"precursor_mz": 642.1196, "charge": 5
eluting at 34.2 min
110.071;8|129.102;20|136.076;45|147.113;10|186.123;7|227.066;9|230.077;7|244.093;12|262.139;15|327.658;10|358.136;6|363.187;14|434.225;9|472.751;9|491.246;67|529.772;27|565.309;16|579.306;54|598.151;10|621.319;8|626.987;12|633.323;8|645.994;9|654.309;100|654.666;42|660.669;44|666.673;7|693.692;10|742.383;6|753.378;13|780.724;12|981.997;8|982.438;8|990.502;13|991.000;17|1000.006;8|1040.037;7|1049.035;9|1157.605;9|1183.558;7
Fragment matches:
ion	m/z
y1 +K	147.113
y2 +D	262.139
y3 +T	363.187
y4 +A	434.225
y5 +G	491.246
y6 +Y	654.309
y6++	327.658
y7 +V	753.378
y9 +DN	982.438
b8++	472.751
b9++ +N	529.772
b10 +V	1157.605
b10++	579.306
b18+++	666.673
b19++ +V	1049.035
b20+++ +Q	742.383
b21+++ +D	780.724
y1-H2O	129.102
b18-H2O++	990.502
b18-NH3++	991.000
b19-H2O++	1040.037
internal DN	230.077
internal QD	244.093
internal QDN	358.136
imm H	110.071
imm Y	136.076
Shortlist: {"IGLKHEEHNVPTTHTTTTVQDNVYGATDK": "near certain"}
PTMs: none
Chemical formula: C137H216N40O49
Monoisotopic mass: 3205.5640 Da
Intensity explained: 72%
Bond coverage: 14 of 28
Protein match: (rape) hypothetical protein (DARMORV10_C05P48830.1, A0A816LR41)
Position in protein: 44-72
Residues the ladder does not order: I1-H8, P11-T18

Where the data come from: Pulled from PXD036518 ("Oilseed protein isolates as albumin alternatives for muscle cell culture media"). Alkaline extraction (pH 12.5), acid precipitation (pH 4.5), resolubilization at pH 7.2, 3 kDa ultrafiltration; DTT/IAA, S-trap trypsin digestion; nanoLC C18 100-min gradient, Orbitrap Exploris 480 DDA. Conditions of this sample: organism: Brassica napus; material: rapeseed protein isolate; extract: alkaline extraction, acid precipitation, soluble at pH 7.2, ultrafiltration 3 kDa. Digestion: trypsin. Instrument and fragmentation method: Orbitrap Exploris 480, HCD.